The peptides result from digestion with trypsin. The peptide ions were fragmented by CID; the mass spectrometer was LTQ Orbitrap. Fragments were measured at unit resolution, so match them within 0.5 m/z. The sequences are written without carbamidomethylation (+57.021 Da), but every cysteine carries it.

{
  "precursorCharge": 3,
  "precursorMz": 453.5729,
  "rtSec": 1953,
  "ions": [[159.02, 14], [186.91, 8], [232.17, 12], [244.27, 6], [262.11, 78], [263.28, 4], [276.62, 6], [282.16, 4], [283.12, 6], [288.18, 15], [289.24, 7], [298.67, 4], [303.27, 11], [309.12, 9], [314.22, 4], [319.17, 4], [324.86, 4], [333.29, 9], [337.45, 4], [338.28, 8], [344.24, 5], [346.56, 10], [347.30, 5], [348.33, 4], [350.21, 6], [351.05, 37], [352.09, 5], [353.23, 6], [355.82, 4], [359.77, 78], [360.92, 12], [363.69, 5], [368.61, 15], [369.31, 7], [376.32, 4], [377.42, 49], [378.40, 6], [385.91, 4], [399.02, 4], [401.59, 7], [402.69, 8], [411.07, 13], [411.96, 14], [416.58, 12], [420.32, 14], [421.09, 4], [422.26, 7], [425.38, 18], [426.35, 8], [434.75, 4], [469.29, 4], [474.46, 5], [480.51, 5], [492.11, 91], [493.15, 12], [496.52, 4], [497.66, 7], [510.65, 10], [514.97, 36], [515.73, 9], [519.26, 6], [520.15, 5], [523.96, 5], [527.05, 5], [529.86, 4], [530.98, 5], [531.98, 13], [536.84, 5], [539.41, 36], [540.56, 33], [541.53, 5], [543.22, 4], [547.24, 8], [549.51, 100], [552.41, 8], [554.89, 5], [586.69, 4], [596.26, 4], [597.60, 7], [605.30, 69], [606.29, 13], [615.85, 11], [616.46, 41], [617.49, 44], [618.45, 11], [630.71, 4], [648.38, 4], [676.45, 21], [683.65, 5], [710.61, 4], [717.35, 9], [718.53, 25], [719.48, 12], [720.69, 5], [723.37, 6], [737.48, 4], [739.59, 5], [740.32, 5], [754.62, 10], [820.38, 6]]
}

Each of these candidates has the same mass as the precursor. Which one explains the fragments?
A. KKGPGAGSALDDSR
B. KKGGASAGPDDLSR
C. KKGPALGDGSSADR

Answer: A

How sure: secure, 99%
Ions assigned:
262.11	y2
303.27	y5²⁺
314.22	b3
333.29	b8-H2O²⁺
377.42	y3
378.40	y3 iso1
425.38	b10-H2O²⁺
492.11	y4 or b11²⁺
539.41	b6
549.51	b12²⁺
605.30	y5
606.29	y5 iso1
615.85	y13²⁺
676.45	y6
754.62	b9
820.38	y8